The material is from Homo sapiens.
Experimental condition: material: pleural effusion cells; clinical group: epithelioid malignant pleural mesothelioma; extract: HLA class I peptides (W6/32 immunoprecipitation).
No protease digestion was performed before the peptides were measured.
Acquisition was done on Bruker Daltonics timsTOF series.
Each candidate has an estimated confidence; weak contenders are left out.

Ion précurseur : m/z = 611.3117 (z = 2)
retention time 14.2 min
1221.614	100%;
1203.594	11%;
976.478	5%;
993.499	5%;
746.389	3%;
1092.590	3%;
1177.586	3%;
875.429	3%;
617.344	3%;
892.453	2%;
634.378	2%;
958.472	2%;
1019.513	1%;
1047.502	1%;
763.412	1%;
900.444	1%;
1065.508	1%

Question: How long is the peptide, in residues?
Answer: It has 10 residues.

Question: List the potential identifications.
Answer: EVTEEGVRFR
Probability: 0.99

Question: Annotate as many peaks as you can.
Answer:
y5-NH3: 617.344
y5: 634.378
y6-NH3: 746.389
y6: 763.412
y7-NH3: 875.429
y7: 892.453
b8: 900.444
y8-NH3: 976.478
y8: 993.499
a9: 1019.513
b9: 1047.502
y9: 1092.590
precursor: 1221.614

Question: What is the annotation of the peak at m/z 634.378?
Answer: The peak at m/z 634.378 is y5: the last 5 residues (GVRFR), charge 1+.

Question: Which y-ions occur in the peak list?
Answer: y5, y6, y7, y8 and y9.

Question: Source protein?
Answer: Queuine tRNA-ribosyltransferase catalytic subunit 1 (QTRT1, Q9BXR0), residues 119 to 128.